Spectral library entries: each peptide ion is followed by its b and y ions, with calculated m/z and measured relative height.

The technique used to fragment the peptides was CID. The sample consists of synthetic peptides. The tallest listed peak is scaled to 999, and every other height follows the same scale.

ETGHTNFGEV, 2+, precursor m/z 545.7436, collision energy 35
231.098 17 b2
247.129 35 y2
288.119 5 b3
304.150 104 y3
320.638 4 b6^2+
394.172 10 b7^2+
422.683 27 b8^2+
425.178 27 b4
451.219 108 y4
481.222 43 y9^2+
487.204 999 b9^2+
526.226 34 b5
565.262 25 y5
640.269 81 b6
666.309 39 y6
787.337 157 b7
803.368 8 y7
844.358 106 b8
860.390 79 y8
973.401 172 b9

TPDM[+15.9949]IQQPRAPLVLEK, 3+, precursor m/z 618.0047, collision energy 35
195.123 1 y3^2+
199.108 40 b2
276.155 24 y2
301.200 1 y5^2+
314.135 43 b3
349.726 7 y6^2+
385.245 2 y7^2+
389.239 41 y3
461.170 52 b4
463.295 8 y8^2+
488.308 21 y4
511.821 150 y9^2+
542.266 87 b9^2+
574.254 69 b5
575.851 339 y10^2+
577.785 51 b10^2+
601.392 32 y5
626.311 4 b11^2+
639.880 492 y11^2+
682.853 69 b12^2+
696.422 325 y12^2+
698.445 33 y6
702.313 42 b6
732.387 101 b13^2+
769.940 441 y13^2+
788.929 115 b14^2+
827.453 999 y14^2+
830.371 64 b7
853.451 154 b15^2+
875.980 244 y15^2+
925.583 3 y8
927.424 2 b8
1022.636 19 y9
1083.525 3 b9
1150.694 4 y10
1154.562 8 b10
1278.753 1 y11
1364.699 1 b12
1463.767 2 b13

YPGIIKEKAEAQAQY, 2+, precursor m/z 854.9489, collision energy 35
261.123 9 b2
310.140 34 y2
318.145 41 b3
381.177 56 y3
401.229 3 b7^2+
431.229 88 b4
465.276 3 b8^2+
500.795 5 b9^2+
509.235 32 y4
519.249 6 y9^2+
544.313 99 b5
565.316 15 b10^2+
580.273 41 y5
583.296 36 y10^2+
600.835 28 b11^2+
639.838 19 y11^2+
664.864 166 b12^2+
672.408 65 b6
696.380 23 y12^2+
700.383 217 b13^2+
709.315 106 y6
724.891 135 y13^2+
764.412 999 b14^2+
773.417 198 y14^2+
780.352 35 y7
801.451 60 b7
908.447 79 y8
929.545 93 b8
1000.583 98 b9
1037.490 115 y9
1129.625 180 b10
1165.585 168 y10
1200.662 152 b11
1278.669 174 y11
1328.721 150 b12
1391.753 15 y12
1399.758 146 b13
1448.774 31 y13
1527.817 1 b14
1545.827 1 y14

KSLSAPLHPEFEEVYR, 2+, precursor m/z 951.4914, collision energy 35
329.218 4 b3
338.182 9 y2
416.250 13 b4
417.745 8 b8^2+
437.251 46 y3
466.272 4 b9^2+
487.287 91 b5
534.753 13 y8^2+
566.293 67 y4
584.340 5 b6
603.283 23 y9^2+
604.327 6 b11^2+
659.825 6 y10^2+
695.336 21 y5
697.424 72 b7
708.351 89 y11^2+
733.370 15 b13^2+
743.870 30 y12^2+
782.904 14 b14^2+
787.386 73 y13^2+
834.483 441 b8
842.404 104 y6
843.928 93 y14^2+
864.436 15 b15^2+
887.444 299 y15^2+
931.536 12 b9
971.447 24 y7
1060.579 49 b10
1068.500 999 y8
1205.559 269 y9
1207.647 24 b11
1318.643 50 y10
1336.690 40 b12
1415.695 731 y11
1465.732 29 b13
1486.733 81 y12
1564.801 22 b14
1573.765 43 y13
1686.849 14 y14
1727.864 29 b15
1773.881 2 y15